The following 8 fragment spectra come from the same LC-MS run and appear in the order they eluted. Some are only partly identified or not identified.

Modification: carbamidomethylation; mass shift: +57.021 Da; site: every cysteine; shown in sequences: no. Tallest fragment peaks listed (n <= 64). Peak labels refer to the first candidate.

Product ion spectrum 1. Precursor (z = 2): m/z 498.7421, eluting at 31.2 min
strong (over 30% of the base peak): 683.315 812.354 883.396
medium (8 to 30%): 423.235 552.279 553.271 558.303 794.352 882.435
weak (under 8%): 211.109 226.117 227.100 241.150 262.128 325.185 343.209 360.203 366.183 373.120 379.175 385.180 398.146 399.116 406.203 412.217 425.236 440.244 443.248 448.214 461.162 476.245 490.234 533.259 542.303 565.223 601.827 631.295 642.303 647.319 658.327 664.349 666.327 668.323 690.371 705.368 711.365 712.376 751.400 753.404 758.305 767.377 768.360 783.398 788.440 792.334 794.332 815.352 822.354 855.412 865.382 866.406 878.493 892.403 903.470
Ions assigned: y3-NH3 at 406.20; y3 at 423.24; parent-NH3++ at 490.23; y4 at 552.28; y5 at 683.32; y6-H2O at 794.35; y6 at 812.35; y7-H2O at 865.38; y7 at 883.40
Proposed sequence: LAEMETFR 0.99

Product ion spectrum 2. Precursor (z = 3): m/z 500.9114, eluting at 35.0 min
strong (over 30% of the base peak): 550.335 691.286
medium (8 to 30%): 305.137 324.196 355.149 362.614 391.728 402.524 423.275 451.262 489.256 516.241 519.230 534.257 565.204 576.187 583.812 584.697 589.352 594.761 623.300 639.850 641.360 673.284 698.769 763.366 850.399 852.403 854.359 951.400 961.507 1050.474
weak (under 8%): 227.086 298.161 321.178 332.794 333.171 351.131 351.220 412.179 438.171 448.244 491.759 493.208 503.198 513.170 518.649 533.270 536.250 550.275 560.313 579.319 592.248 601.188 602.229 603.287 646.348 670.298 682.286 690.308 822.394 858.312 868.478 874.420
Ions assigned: b6++ at 324.20; y3 at 333.17; b4 at 451.26; b9++ at 491.76; b5 at 550.34; y7-H2O at 673.28; y7 at 691.29; y8 at 854.36; y9 at 951.40; y10 at 1050.47
Proposed sequence: SLLHVPYGDGEGEK 0.90

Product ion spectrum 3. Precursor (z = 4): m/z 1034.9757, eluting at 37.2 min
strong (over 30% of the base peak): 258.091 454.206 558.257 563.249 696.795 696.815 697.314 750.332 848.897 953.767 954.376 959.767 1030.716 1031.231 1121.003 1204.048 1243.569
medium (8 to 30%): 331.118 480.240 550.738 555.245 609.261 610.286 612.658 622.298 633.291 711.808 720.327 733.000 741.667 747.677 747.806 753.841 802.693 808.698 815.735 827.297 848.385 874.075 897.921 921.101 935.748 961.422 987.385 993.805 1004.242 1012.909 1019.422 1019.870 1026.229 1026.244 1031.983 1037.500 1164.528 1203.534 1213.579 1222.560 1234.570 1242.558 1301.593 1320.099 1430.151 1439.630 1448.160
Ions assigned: b10-H2O++ at 563.25; y12++ at 696.82; b13++ at 750.33; b15++ at 848.39; parent-NH3++++ at 1030.72; y21-NH3++ at 1121.00; y22-NH3++ at 1164.53; b11 at 1242.56; y27-NH3++ at 1439.63; y27++ at 1448.16
Proposed sequence: HYTNPSQDVTVPCPVPSTPPTPSPSTPPTPSPSCCHPR 0.60

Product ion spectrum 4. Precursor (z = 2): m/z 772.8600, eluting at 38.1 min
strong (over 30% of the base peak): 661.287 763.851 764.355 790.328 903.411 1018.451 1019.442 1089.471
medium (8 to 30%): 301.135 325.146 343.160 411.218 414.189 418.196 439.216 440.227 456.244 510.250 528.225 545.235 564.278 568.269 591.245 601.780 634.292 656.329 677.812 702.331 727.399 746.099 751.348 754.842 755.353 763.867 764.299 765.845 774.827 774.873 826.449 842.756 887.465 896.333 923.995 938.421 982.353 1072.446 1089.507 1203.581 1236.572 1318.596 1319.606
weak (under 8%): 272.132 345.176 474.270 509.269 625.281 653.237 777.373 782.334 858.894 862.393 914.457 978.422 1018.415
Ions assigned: y2-NH3 at 272.13; b3-H2O at 325.15; b3 at 343.16; y3 at 418.20; b4-NH3 at 439.22; b4 at 456.24; b5-H2O at 509.27; b5-NH3 at 510.25; y9++ at 545.24; y10++ at 601.78; b6-NH3 at 625.28; y5 at 661.29; parent-H2O++ at 763.85; parent-NH3++ at 764.36; y6 at 790.33; y7 at 903.41; y8 at 1018.45; y9-NH3 at 1072.45; y9 at 1089.47
Proposed sequence: QVDIADIENEENR 0.99

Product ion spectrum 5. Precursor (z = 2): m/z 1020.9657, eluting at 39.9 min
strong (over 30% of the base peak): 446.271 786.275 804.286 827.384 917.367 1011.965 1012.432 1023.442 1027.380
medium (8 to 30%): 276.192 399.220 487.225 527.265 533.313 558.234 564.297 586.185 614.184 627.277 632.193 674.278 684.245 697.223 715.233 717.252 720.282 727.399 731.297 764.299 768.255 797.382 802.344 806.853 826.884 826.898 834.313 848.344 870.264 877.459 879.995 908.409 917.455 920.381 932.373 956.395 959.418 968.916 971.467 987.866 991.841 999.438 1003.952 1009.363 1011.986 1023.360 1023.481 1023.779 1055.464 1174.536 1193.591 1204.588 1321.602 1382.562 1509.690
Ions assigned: b4 at 399.22; y4 at 446.27; b6 at 674.28; b8 at 848.34; y8 at 877.46; parent-H2O++ at 1011.97; y11 at 1193.59; y14-H2O at 1509.69
Proposed sequence: VAEVDCSSTNTCALSGLTR 0.90

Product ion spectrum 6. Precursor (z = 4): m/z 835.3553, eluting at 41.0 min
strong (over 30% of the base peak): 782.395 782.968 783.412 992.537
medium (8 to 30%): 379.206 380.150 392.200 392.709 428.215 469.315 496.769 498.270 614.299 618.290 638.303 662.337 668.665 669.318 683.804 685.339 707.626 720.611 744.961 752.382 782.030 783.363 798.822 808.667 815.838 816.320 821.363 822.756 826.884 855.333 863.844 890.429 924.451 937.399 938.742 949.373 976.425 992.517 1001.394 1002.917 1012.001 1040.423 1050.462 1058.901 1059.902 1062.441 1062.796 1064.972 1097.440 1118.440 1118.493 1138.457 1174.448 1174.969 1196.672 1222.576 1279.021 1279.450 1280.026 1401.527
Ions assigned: int AIGH at 379.21; y9++ at 496.77; y5 at 614.30; y12++ at 669.32; b12++ at 683.80; y6 at 685.34; y7 at 782.40; b20+++ at 782.97; b14++ at 798.82; y9 at 992.54; b17++ at 1001.39; y11 at 1222.58; b22++ at 1279.02
Proposed sequence: GPPQQHGHHNEFDDEFEDDDPLPAIGHCK 0.90

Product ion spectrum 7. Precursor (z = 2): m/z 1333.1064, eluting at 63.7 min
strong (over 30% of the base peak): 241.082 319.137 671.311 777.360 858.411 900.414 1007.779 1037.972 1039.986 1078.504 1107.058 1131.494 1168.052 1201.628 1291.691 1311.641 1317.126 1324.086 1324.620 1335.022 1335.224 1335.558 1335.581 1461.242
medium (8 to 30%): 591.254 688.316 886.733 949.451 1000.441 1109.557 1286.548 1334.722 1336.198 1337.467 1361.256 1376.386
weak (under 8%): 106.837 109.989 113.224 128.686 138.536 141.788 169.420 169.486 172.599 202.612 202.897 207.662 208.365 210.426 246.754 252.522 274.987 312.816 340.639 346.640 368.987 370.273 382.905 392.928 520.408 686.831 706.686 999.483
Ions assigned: b2-NH3 at 241.08; b4 at 591.25; b5 at 688.32; y7 at 777.36; b7 at 858.41; y9 at 949.45; b8-H2O at 1000.44; b18++ at 1037.97; y10 at 1078.50; parent-H2O++ at 1324.09
Proposed sequence: EQFWPAVCEHFGVEATGEESSIR 0.90

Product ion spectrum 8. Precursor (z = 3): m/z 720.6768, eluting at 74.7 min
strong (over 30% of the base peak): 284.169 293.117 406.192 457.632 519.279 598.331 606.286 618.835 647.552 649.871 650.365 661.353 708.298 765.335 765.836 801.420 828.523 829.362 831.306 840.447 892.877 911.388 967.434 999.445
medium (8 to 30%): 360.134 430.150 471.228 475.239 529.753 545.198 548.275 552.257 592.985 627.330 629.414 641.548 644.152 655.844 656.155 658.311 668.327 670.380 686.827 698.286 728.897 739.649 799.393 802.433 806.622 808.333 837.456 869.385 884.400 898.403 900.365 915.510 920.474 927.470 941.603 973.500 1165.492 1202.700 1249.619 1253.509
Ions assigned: y3 at 475.24; y4 at 606.29; y11++ at 708.30; y6 at 808.33; y13++ at 829.36; y15++ at 967.43; y9 at 1165.49
Proposed sequence: ILIYELYSEDLSDMHYR 0.90

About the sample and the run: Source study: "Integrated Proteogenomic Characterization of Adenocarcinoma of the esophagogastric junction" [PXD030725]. This one is from Homo sapiens. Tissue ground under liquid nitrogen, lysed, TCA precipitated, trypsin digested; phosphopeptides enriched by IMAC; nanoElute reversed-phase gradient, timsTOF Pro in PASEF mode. Digestion protease: trypsin.